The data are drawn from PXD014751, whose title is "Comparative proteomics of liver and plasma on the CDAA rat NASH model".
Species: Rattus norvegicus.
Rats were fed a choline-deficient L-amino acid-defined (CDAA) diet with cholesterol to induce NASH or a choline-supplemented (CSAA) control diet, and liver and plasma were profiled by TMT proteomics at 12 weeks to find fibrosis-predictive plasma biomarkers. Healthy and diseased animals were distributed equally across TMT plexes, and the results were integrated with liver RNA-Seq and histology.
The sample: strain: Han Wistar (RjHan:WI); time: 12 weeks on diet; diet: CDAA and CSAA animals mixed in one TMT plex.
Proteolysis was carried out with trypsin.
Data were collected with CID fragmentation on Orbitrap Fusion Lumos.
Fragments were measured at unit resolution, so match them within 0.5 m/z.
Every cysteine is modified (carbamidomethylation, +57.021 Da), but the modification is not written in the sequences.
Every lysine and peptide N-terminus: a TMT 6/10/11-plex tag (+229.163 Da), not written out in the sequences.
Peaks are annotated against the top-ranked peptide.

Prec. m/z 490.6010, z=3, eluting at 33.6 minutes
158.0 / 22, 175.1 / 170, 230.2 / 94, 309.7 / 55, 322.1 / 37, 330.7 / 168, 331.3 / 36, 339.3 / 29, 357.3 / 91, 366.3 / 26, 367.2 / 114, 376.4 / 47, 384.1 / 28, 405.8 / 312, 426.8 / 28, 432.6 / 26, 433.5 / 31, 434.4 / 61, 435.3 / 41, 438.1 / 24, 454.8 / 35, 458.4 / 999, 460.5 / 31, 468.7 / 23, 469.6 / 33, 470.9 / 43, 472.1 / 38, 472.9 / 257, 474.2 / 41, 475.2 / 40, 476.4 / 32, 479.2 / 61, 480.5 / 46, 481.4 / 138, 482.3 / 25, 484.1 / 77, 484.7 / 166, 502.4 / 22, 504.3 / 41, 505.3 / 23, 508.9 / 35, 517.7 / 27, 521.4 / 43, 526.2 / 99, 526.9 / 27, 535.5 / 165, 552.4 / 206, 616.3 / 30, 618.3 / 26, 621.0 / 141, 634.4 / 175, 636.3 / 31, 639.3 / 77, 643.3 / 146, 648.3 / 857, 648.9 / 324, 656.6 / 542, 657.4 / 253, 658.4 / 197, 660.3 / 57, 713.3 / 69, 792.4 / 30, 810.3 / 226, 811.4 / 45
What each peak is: 175.1 y1 | 616.3 y6 | 713.3 y7 | 810.3 y8 | 405.8 y8++ | 552.4 y10++ | 367.2 b1 | 504.3 b2 | 660.3 b3 | 330.7 b3++ | 535.5 b8++ | 648.3 b10++ | 643.3 b3-NH3 | 526.2 b8-H2O++ | 339.3 a1 | 357.3 y7++ or b8+++ | 484.7 precursor-H2O+++ | 811.4 y8 M+1
Rank 1: HHRPPGASPER
ID confidence: 99%
Formula: C60[13C]4H101N22[15N]O17
Precursor mass error: -2.6 ppm
Intensity explained: 40%
Bond coverage: 7 of 10
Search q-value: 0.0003
Observed mass: 1468.781 Da